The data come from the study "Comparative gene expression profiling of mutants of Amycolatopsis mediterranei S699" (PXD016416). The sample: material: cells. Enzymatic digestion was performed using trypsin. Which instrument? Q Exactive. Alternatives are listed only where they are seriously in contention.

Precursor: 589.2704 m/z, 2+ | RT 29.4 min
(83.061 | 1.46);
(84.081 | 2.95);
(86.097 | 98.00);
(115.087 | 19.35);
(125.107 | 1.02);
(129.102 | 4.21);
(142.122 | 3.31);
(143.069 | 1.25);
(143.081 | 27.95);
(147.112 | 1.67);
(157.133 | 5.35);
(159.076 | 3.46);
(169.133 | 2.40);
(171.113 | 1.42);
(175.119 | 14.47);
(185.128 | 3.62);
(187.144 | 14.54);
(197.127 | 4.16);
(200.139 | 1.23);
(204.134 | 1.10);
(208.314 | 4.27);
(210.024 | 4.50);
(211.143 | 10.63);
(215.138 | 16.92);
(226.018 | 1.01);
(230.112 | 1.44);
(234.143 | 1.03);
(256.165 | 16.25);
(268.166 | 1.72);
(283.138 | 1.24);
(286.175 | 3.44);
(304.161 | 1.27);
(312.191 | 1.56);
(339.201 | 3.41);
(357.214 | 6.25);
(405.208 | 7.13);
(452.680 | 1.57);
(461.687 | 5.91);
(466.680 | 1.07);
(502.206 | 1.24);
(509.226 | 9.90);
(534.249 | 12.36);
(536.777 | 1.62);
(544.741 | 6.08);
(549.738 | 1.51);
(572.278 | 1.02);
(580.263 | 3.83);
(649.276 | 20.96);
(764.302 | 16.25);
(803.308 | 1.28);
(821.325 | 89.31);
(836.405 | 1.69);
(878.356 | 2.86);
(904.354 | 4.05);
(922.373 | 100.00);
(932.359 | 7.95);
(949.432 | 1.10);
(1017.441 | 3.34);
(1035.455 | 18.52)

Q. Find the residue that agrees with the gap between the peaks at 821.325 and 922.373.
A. The gap equals 101.048 and corresponds to threonine (T), which has a residue mass of 101.048.

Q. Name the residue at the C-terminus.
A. That is arginine (R).

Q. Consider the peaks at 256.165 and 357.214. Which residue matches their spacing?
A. Observed 101.049, residue mass 101.048, matched to threonine (T).

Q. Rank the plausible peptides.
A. AALTGDDETER - 0.99

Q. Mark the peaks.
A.
  175.119 y1
  304.161 y2
  405.208 y3
  534.249 y4
  649.276 y5
  764.302 y6
  821.325 y7
  922.373 y8
  461.687 y8^2
  1035.455 y9
  143.081 b2
  256.165 b3
  357.214 b4
  803.308 y7-18
  904.354 y8-18
  452.680 y8-18^2
  1017.441 y9-18
  509.226 y9-18^2
  544.741 y10-18^2
  339.201 b4-18
  115.087 a2
  580.263 precursor-18^2
  157.133 int(AL-28)
  159.076 int(TG)
  185.128 int(AL)
  187.144 int(LT-28)
  197.127 int(LT-18)
  215.138 int(LT)
  268.166 int(ALT-18)
  286.175 int(ALT)
  86.097 immonium L/I

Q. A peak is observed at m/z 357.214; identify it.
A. m/z 357.214 corresponds to b4, i.e. the first 4 residues (AALT), charge 1+.

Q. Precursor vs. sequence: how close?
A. Using the theoretical m/z of 589.2702, one obtains an error of +0.3 ppm.

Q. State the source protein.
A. ATP synthase epsilon chain (atpC, A0A9R0UD04), residues 94 to 104.